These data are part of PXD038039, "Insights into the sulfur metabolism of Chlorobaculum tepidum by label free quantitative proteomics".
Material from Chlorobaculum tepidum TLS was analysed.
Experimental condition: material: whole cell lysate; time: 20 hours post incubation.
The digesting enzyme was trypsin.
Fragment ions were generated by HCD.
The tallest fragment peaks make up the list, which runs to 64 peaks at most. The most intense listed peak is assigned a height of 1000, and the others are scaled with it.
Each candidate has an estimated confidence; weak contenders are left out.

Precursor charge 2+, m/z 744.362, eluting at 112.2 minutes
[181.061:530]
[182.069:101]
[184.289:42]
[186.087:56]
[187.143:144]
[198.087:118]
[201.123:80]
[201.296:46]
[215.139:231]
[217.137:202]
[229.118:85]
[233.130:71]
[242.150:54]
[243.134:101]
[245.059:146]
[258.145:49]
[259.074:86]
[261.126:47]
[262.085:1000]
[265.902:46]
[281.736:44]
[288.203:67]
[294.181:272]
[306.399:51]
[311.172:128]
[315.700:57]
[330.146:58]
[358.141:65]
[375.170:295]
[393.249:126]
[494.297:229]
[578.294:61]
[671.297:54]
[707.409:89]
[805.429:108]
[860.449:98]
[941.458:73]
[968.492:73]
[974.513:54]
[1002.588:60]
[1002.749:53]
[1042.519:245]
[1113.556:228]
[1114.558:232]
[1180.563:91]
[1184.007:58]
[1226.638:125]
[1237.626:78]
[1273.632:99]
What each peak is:
262.085  b2
375.170  b3
294.181  y2
1042.519  y9
1114.558  y10 iso1
494.297  y4
1113.556  y10
245.059  b2-NH3
311.172  b3-CH4SO
393.249  y3
1226.638  y11
198.087  b2-CH4SO
707.409  y6
201.123  internal-VT
233.130  internal-M(ox)L-CO
358.141  b3-NH3
242.150  internal-LAG
261.126  internal-M(ox)L
Best match: NM(ox)LAGYDNVTVFK
P(correct): 0.99
Molecular formula: C66H102N16O21S; Monoisotopic mass: 1486.7126 Da; Explained intensity: 55%; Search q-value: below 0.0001; Protein: NADH:ubiquinone reductase (non-electrogenic) (ndh, Q8KFF8); Position in protein: 63-75; Species: Chlorobaculum tepidum